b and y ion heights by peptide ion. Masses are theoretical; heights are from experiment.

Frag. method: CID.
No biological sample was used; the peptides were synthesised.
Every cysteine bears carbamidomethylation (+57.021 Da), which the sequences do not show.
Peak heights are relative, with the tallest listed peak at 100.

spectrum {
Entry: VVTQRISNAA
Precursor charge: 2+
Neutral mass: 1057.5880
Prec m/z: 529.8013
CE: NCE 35
mz, height, label
161.09, 4, y2
199.14, 19, b2
275.14, 12, y3
300.19, 5, b3
362.17, 14, y4
392.74, 3, b7(2+)
428.25, 8, b4
430.73, 65, y8(2+)
449.76, 26, b8(2+)
475.25, 13, y5
480.27, 8, y9(2+)
485.28, 100, b9(2+)
584.35, 18, b5
631.35, 10, y6
697.44, 45, b6
759.41, 10, y7
784.47, 46, b7
860.46, 99, y8
898.51, 26, b8
959.53, 3, y9
}

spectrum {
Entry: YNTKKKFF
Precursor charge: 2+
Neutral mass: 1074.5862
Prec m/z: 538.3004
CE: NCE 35
mz, height, label
166.09, 4, y1
278.11, 19, b2
313.15, 25, y2
318.18, 3, b5(2+)
349.22, 2, y5(2+)
379.16, 8, b3
382.23, 17, b6(2+)
399.75, 12, y6(2+)
441.25, 26, y3
455.76, 100, b7(2+)
456.77, 47, y7(2+)
507.26, 25, b4
569.34, 21, y4
635.35, 19, b5
697.44, 32, y5
763.45, 30, b6
798.49, 44, y6
910.51, 5, b7
912.53, 4, y7
}

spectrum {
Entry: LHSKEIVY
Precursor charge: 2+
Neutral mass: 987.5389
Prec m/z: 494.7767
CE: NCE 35
mz, height, label
182.08, 23, y1
251.15, 47, b2
281.15, 10, y2
338.18, 6, b3
354.71, 3, b6(2+)
394.23, 3, y3
404.24, 100, b7(2+)
438.23, 35, y7(2+)
466.28, 4, b4
595.32, 5, b5
651.37, 4, y5
708.40, 19, b6
738.40, 62, y6
807.47, 44, b7
}

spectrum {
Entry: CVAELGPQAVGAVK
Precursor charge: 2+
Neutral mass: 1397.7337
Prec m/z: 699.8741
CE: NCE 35
mz, height, label
246.18, 2, y2
260.11, 9, b2
331.14, 10, b3
374.24, 12, y4
385.23, 2, y8(2+)
413.74, 11, y9(2+)
460.19, 18, b4
473.31, 6, y5
544.35, 4, y6
570.32, 5, y12(2+)
573.27, 30, b5
630.29, 19, b6
672.40, 3, y7
769.46, 37, y8
826.48, 100, y9
855.40, 3, b8
926.44, 4, b9
939.56, 33, y10
1025.51, 11, b10
1068.60, 13, y11
1082.53, 2, b11
1139.64, 26, y12
1153.57, 4, b12
1252.64, 7, b13
}